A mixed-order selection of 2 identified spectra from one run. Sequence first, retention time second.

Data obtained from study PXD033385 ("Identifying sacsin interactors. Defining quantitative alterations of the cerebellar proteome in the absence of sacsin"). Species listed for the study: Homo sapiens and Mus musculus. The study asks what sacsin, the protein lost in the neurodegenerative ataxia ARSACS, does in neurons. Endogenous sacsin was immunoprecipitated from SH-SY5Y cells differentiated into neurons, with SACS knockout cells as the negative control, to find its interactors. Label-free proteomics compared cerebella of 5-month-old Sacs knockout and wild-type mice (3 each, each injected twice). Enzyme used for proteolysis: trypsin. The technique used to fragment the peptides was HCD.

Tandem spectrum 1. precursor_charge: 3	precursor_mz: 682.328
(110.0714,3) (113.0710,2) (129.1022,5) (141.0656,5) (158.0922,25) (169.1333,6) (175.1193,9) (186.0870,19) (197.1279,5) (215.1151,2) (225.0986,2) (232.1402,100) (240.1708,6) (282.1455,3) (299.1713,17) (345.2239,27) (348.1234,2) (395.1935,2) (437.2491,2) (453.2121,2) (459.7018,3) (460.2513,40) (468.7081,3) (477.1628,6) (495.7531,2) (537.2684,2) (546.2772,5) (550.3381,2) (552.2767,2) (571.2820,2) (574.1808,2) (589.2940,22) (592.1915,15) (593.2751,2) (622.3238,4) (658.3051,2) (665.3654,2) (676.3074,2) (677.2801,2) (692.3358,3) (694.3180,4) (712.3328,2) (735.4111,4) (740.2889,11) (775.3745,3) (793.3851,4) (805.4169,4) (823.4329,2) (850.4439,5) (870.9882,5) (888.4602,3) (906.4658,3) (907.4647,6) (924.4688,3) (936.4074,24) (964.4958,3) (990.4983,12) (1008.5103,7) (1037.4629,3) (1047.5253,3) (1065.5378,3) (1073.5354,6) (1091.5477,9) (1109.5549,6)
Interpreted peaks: 175.1193 y1 | 232.1402 y2 | 345.2239 y3 | 460.2513 y4 | 589.2940 y5 | 740.2889 y6 | 936.4074 y8 | 468.7081 y8^2 | 1037.4629 y9 | 186.0870 b2 | 299.1713 b3 | 622.3238 b6 | 735.4111 b7 | 850.4439 b8 | 907.4647 b9 | 1008.5103 b10 | 1109.5549 b11 | 215.1151 y2-NH3 | 571.2820 y5-H2O | 459.7018 y8-H2O^2 | 282.1455 b3-NH3 | 990.4983 b10-H2O | 495.7531 b10-H2O^2 | 1091.5477 b11-H2O | 546.2772 b11-H2O^2 | 158.0922 a2 | 169.1333 internal-PV-CO | 197.1279 internal-PV | 225.0986 internal-SH | 348.1234 internal-PVC[Trioxidation] | 437.2491 internal-LVSH | 453.2121 internal-SHLD | 477.1628 internal-PVC[Trioxidation]E | 592.1915 internal-PVC[Trioxidation]ED | 110.0714 H immonium
Proposed sequence: NALVSHLDGTTPVC[Trioxidation]EDIGR (probable)
RT (min): 48.9

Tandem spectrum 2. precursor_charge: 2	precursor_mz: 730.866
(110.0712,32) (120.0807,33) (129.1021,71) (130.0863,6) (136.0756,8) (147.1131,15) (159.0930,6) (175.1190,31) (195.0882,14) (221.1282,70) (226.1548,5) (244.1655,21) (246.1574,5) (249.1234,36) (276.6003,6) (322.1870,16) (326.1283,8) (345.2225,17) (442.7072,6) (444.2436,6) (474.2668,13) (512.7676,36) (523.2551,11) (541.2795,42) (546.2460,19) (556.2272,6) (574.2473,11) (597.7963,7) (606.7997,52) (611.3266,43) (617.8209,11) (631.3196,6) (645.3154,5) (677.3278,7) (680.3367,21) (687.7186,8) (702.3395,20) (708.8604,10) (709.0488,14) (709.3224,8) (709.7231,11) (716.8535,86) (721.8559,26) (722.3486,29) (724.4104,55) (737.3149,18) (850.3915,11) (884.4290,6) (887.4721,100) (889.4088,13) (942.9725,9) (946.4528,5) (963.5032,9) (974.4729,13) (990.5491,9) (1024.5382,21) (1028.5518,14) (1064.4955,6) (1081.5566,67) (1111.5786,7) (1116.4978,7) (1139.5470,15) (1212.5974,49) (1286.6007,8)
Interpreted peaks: 175.1190 y1 | 246.1574 y2 | 345.2225 y3 | 474.2668 y4 | 611.3266 y5 | 724.4104 y6 | 887.4721 y7 | 444.2436 y7^2 | 1024.5382 y8 | 512.7676 y8^2 | 1081.5566 y9 | 541.2795 y9^2 | 1212.5974 y10 | 606.7997 y10^2 | 680.3367 y11^2 | 249.1234 b2 | 574.2473 b5 | 737.3149 b6 | 850.3915 b7 | 1116.4978 b9 | 1286.6007 b11 | 597.7963 y10-H2O^2 | 556.2272 b5-H2O | 221.1282 a2 | 546.2460 a5 | 721.8559 parent-H2O^2 | 722.3486 parent-NH3^2 | 195.0882 internal-GH | 326.1283 internal-MGH | 110.0712 H immonium | 120.0807 F immonium | 136.0756 Y immonium
Proposed sequence: TFMGHYLHEVAR (probable)
RT (min): 51.8